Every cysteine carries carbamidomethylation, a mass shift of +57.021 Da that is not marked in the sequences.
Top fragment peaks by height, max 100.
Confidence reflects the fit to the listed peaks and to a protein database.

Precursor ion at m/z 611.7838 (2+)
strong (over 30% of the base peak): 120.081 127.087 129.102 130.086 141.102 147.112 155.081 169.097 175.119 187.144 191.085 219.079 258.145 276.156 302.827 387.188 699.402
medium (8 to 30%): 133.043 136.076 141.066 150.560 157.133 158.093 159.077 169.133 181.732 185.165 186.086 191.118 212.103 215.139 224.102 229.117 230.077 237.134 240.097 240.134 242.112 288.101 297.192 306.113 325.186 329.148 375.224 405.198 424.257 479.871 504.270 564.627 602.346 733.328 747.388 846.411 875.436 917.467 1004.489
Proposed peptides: {"MSSALNDVEEK": "moderate", "M(+15.99)ASALNDVEEK": "very weak"}
More than one peptide fits the precursor and some of the fragments.
Neutral mass: 1221.553 Da
Fragment assignments (first sequence): 129.10 is y1-18; 130.09 is y1-17; 147.11 is y1; 191.09 is a2; 219.08 is b2; 258.15 is y2-18; 276.16 is y2; 288.10 is b3-18; 306.11 is b3; 329.15 is internal-NDV; 387.19 is y3-18; 405.20 is y3; 504.27 is y4; 733.33 is y6; 846.41 is y7; 917.47 is y8; 1004.49 is y9

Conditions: Species in the dataset: Candida albicans and Proteus mirabilis HI4320. Experimental condition: strain: HI4320; medium: KBM cell culture medium; treatment: none (unconditioned medium); time: 5 h. The proteins had been digested by trypsin. The peptides were measured on Q Exactive HF.